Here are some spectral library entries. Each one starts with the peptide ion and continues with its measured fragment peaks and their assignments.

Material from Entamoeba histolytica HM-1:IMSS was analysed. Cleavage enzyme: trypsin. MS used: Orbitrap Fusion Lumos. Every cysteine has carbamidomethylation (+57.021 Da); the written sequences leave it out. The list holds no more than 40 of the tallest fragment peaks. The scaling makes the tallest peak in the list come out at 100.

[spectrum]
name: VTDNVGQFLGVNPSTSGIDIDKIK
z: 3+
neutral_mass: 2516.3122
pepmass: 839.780
| Product m/z | INTENSITY | assignment |
| :--- | :--- | :--- |
| 173.128 | 35 | a2 |
| 186.087 | 15 | int(GQ) |
| 201.124 | 44 | b2 |
| 214.119 | 19 | int(NV) |
| 230.077 | 24 | int(DN) |
| 242.150 | 13 |  |
| 244.213 | 94 |  |
| 260.197 | 13 | y2 |
| 261.127 | 16 |  |
| 299.172 | 16 |  |
| 300.204 | 40 |  |
| 331.125 | 19 | int(TDN) |
| 333.156 | 23 | int(GQF) |
| 385.173 | 13 |  |
| 388.292 | 13 | y3 |
| 402.199 | 14 | a4 |
| 430.194 | 38 | b4 |
| 484.240 | 18 |  |
| 503.319 | 14 | y4 |
| 512.234 | 13 | b5-NH3 |
| 529.262 | 22 | b5 |
| 580.229 | 14 |  |
| 616.402 | 19 | y5 |
| 637.353 | 41 | y12(2+) |
| 694.377 | 16 | y13(2+) |
| 726.307 | 13 |  |
| 731.431 | 20 | y6 |
| 772.422 | 16 | y15(2+) |
| 828.966 | 14 | y16(2+) |
| 901.535 | 23 | y8 |
| 902.997 | 14 |  |
| 988.568 | 31 | y9 |
| 995.037 | 27 | y19(2+) |
| 995.926 | 14 |  |
| 1014.502 | 15 |  |
| 1089.619 | 30 | y10 |
| 1176.649 | 18 | y11 |
| 1273.700 | 100 | y12 |
| 1387.742 | 52 | y13 |
| 1543.834 | 29 | y15 |
Estimated probability: 99%

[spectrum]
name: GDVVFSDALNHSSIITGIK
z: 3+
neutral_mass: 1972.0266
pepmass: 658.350
| Product m/z | INTENSITY | assignment |
| :--- | :--- | :--- |
| 157.134 | 9 |  |
| 171.149 | 18 |  |
| 173.056 | 15 | b2 |
| 173.128 | 11 |  |
| 175.119 | 13 |  |
| 185.165 | 17 |  |
| 201.124 | 26 | y4-NH3(2+) |
| 213.160 | 11 |  |
| 219.149 | 11 | int(VF-CO) |
| 226.118 | 10 |  |
| 244.129 | 16 | a3 |
| 244.213 | 55 |  |
| 247.144 | 9 | int(VF) |
| 272.124 | 100 | b3 |
| 274.104 | 10 | int(SDA) |
| 300.203 | 25 |  |
| 317.218 | 18 | y3 |
| 325.187 | 10 |  |
| 350.134 | 13 | int(FSD) |
| 371.192 | 13 | b4 |
| 418.266 | 25 | y4 |
| 421.172 | 12 | int(FSDA) |
| 531.351 | 10 | y5 |
| 535.303 | 11 | y10(2+) |
| 627.365 | 23 | y12(2+) |
| 675.342 | 11 |  |
| 684.877 | 14 | y13(2+) |
| 706.435 | 9 |  |
| 728.393 | 49 | y14(2+) |
| 792.922 | 9 | y15-H2O(2+) |
| 793.419 | 19 | y15-NH3(2+) |
| 801.927 | 89 | y15(2+) |
| 818.497 | 29 | y8 |
| 845.490 | 11 |  |
| 851.462 | 31 | y16(2+) |
| 887.521 | 17 |  |
| 904.464 | 12 |  |
| 955.554 | 26 | y9 |
| 1069.599 | 29 | y10 |
| 1182.685 | 10 | y11 |
Estimated probability: 99%

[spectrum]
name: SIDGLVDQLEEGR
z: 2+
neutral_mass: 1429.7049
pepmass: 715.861
| Product m/z | INTENSITY | assignment |
| :--- | :--- | :--- |
| 155.082 | 7 |  |
| 155.118 | 4 |  |
| 173.128 | 100 | a2 |
| 175.119 | 9 | y1 |
| 200.139 | 10 |  |
| 201.123 | 26 | b2 |
| 215.139 | 4 |  |
| 216.098 | 3 |  |
| 232.141 | 11 | y2 |
| 241.191 | 7 |  |
| 244.213 | 16 |  |
| 258.145 | 6 |  |
| 268.166 | 6 |  |
| 269.186 | 7 |  |
| 274.103 | 4 |  |
| 286.140 | 17 | int(IDG) |
| 300.203 | 10 |  |
| 316.150 | 7 | b3 |
| 339.239 | 4 |  |
| 355.161 | 17 | b4-H2O |
| 361.183 | 12 | y3 |
| 373.171 | 15 | b4 |
| 440.251 | 5 |  |
| 458.261 | 11 | a5 |
| 468.246 | 8 | b5-H2O |
| 486.257 | 5 | b5 |
| 490.226 | 11 | y4 |
| 603.309 | 11 | y5 |
| 704.355 | 6 |  |
| 713.357 | 3 | y6-H2O |
| 731.367 | 26 | y6 |
| 803.424 | 3 |  |
| 846.394 | 69 | y7 |
| 874.461 | 7 |  |
| 945.462 | 74 | y8 |
| 1002.520 | 5 |  |
| 1058.548 | 10 | y9 |
| 1115.569 | 29 | y10 |
| 1213.583 | 3 |  |
| 1230.596 | 59 | y11 |
Estimated probability: 99%

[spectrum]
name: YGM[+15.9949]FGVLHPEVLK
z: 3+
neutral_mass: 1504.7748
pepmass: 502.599
| Product m/z | INTENSITY | assignment |
| :--- | :--- | :--- |
| 167.055 | 25 |  |
| 169.133 | 21 |  |
| 175.119 | 33 |  |
| 188.037 | 18 |  |
| 193.097 | 21 | a2 |
| 200.139 | 45 |  |
| 205.064 | 30 |  |
| 221.094 | 25 | b2 |
| 227.103 | 20 |  |
| 228.134 | 21 |  |
| 233.132 | 65 |  |
| 233.164 | 24 |  |
| 244.213 | 61 |  |
| 260.197 | 29 | y2 |
| 278.113 | 21 |  |
| 281.051 | 30 |  |
| 299.062 | 96 |  |
| 300.203 | 19 |  |
| 326.171 | 32 | int(PEV) |
| 344.976 | 24 |  |
| 359.028 | 18 |  |
| 368.128 | 17 | b3 |
| 369.225 | 53 |  |
| 415.037 | 56 |  |
| 496.302 | 23 | y9(2+) |
| 500.355 | 20 |  |
| 569.835 | 24 | y10(2+) |
| 585.364 | 100 | y5 |
| 628.376 | 26 |  |
| 629.384 | 46 |  |
| 658.867 | 23 |  |
| 704.410 | 18 | y6-H2O |
| 722.420 | 38 | y6 |
| 728.465 | 32 |  |
| 744.403 | 69 |  |
| 775.444 | 26 |  |
| 835.502 | 31 | y7 |
| 867.471 | 22 |  |
| 991.594 | 28 | y9 |
| 1138.659 | 26 | y10 |
Estimated probability: 99%

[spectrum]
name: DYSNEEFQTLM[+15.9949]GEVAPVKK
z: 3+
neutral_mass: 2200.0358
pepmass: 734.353
| Product m/z | INTENSITY | assignment |
| :--- | :--- | :--- |
| 173.128 | 5 |  |
| 175.119 | 6 |  |
| 187.071 | 5 | int(GE) |
| 197.128 | 7 | int(PV) |
| 202.082 | 8 | int(SN) |
| 215.139 | 13 | int(TL) |
| 217.082 | 5 |  |
| 233.092 | 5 |  |
| 242.150 | 8 |  |
| 244.093 | 7 | int(NE) |
| 244.213 | 35 |  |
| 251.103 | 100 | a2 |
| 275.208 | 10 | y2 |
| 279.098 | 15 | b2 |
| 300.203 | 15 |  |
| 325.223 | 7 | int(PVK) |
| 331.125 | 5 | int(SNE) |
| 444.282 | 20 |  |
| 460.168 | 5 | int(SNEE) |
| 471.329 | 28 | y4 |
| 487.771 | 5 | y9(2+) |
| 542.366 | 13 | y5 |
| 557.367 | 5 |  |
| 641.434 | 9 | y6 |
| 707.904 | 5 |  |
| 732.401 | 6 | y13(2+) |
| 827.498 | 21 | y8 |
| 910.538 | 10 | y9-CH4SO |
| 913.536 | 6 |  |
| 928.499 | 6 |  |
| 929.982 | 4 | y17-CH4SO(2+) |
| 961.981 | 5 | y17(2+) |
| 974.535 | 16 | y9 |
| 1011.522 | 5 |  |
| 1087.621 | 8 | y10 |
| 1112.577 | 6 |  |
| 1124.666 | 5 | y11-CH4SO |
| 1188.665 | 10 | y11 |
| 1227.657 | 11 |  |
| 1316.725 | 5 | y12 |
Estimated probability: 99%

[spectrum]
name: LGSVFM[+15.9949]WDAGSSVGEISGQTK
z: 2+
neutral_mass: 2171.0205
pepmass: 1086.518
| Product m/z | INTENSITY | assignment |
| :--- | :--- | :--- |
| 171.113 | 11 | b2 |
| 214.086 | 34 |  |
| 226.119 | 14 |  |
| 240.135 | 27 | b3-H2O |
| 244.213 | 25 |  |
| 248.161 | 34 | y2 |
| 258.145 | 34 | b3 |
| 295.111 | 38 | int(FM[+15.9949]) |
| 311.208 | 20 |  |
| 329.218 | 22 | a4 |
| 334.122 | 10 | int(M[+15.9949]W) |
| 339.203 | 24 | b4-H2O |
| 357.214 | 11 | b4 |
| 433.241 | 42 | y4 |
| 449.149 | 11 | int(M[+15.9949]WD) |
| 486.275 | 10 | b5-H2O |
| 520.272 | 100 | y5 |
| 587.319 | 24 | b6-CH4SO |
| 596.217 | 15 | int(FM[+15.9949]WD) |
| 633.359 | 45 | y6 |
| 762.401 | 14 | y7 |
| 773.399 | 11 | b7-CH4SO |
| 819.421 | 87 | y8 |
| 918.489 | 28 | y9 |
| 952.421 | 12 | b8 |
| 1005.525 | 42 | y10 |
| 1054.521 | 11 | precursor-CH4SO(2+) |
| 1092.553 | 35 | y11 |
| 1131.569 | 10 | y12-H2O |
| 1149.576 | 91 | y12 |
| 1220.612 | 96 | y13 |
| 1318.618 | 10 | y14-NH3 |
| 1335.638 | 94 | y14 |
| 1503.707 | 12 | y15-H2O |
| 1504.704 | 12 | y15-NH3 |
| 1521.717 | 93 | y15 |
| 1604.753 | 27 | y16-CH4SO |
| 1668.754 | 28 | y16 |
| 1751.823 | 18 | y17-CH4SO |
| 1815.819 | 16 | y17 |
Estimated probability: 99%